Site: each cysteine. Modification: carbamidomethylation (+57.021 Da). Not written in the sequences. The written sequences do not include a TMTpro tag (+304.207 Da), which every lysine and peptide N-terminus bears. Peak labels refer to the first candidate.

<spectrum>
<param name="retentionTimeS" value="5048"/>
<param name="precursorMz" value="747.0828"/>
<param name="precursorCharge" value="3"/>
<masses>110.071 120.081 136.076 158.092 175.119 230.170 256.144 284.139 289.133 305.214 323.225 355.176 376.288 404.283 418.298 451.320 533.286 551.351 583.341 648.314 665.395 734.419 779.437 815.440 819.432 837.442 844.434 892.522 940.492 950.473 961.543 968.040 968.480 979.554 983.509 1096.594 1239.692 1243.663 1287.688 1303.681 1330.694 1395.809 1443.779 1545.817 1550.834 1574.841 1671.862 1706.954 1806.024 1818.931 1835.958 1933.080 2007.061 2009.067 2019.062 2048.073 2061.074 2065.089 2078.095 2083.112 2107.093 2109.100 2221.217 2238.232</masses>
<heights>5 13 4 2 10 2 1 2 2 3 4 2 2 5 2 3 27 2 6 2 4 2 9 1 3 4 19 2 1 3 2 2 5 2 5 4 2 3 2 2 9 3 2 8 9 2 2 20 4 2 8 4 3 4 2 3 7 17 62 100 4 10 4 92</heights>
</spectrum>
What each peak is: 175.119 y1 +R | 533.286 y4 +VQM | 648.314 y5 +D | 844.434 y7 +PV | 1574.841 y13 | 1835.958 y15 +FN | 404.283 b1 +V | 551.351 b2 +F | 665.395 b3 +N | 779.437 b4 +N | 892.522 b5 +I | 979.554 b6 +S | 1395.809 b9 +FLR | 1706.954 b12 +PVD | 1806.024 b13 +V | 158.092 y1-NH3 | 289.133 y2-NH3 | 983.509 y8-NH3 | 1096.594 y9-NH3 | 1243.663 y10-NH3 | 1330.694 y11-NH3 | 1443.779 y12-NH3 | 1671.862 y14-NH3 | 1818.931 y15-NH3 | 961.543 b6-H2O | 376.288 a1 | 120.081 F immonium | 305.214 cleaved tag
Shortlist:
1) VFNNISFLRPVDVQMR [0.99]
Modified residues: only the fixed ones
Elemental formula: C95[13C]7H164N26[15N]2O26S
Calculated mass: 2238.2268 Da
Precursor error: -0.1 ppm
Explained intensity: 30%
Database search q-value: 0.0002
Protein match: Serine/threonine-protein kinase TBK1 (Tbk1, D4A7D3)
Location: 39-54
Precursor neutral mass: 2238.227 Da
Order not shown by the fragments: F7-R9, P10-V11, Q14-M15

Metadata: The sample material stems from Rattus norvegicus. Proteolysis: trypsin. The instrument in this experiment was Q Exactive HF.